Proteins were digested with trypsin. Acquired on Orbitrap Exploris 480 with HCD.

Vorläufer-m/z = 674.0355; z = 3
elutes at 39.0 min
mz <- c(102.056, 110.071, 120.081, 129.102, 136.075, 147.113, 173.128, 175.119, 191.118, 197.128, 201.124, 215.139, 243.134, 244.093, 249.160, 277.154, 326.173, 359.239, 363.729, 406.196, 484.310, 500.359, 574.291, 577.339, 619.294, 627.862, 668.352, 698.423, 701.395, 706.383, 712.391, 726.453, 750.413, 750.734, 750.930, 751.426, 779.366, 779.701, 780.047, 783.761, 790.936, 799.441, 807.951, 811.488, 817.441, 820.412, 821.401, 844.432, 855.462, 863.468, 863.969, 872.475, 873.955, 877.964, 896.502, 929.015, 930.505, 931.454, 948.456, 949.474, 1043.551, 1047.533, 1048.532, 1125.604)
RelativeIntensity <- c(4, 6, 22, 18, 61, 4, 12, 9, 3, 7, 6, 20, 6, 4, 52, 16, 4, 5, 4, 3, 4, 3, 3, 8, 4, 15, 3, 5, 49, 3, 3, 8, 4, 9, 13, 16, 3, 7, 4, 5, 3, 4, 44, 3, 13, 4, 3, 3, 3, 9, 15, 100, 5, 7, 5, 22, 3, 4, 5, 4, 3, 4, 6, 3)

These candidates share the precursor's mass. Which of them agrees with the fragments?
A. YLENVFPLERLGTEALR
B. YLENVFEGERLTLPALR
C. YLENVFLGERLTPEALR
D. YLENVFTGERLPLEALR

Option: D; peptide: YLENVFTGERLPLEALR.

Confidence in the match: 99%
Assigned peaks:
mz,ion
102.056,imm. E
120.081,imm. F
136.075,imm. Y
175.119,y_1+
215.139,internal LE-CO
243.134,internal LE
244.093,internal EN
249.160,a_2+
277.154,b_2+
359.239,y_3+
406.196,b_3+
484.310,y_8++
577.339,y_10++
627.862,y_11++
668.352,precursor-NH3+++
698.423,y_6+
701.395,y_12++
750.930,y_13++
751.426,y_13++ isotope
799.441,y_14-NH3++
807.951,y_14++
863.468,y_15-H2O++
863.969,y_15-H2O++ isotope
872.475,y_15++
929.015,y_16++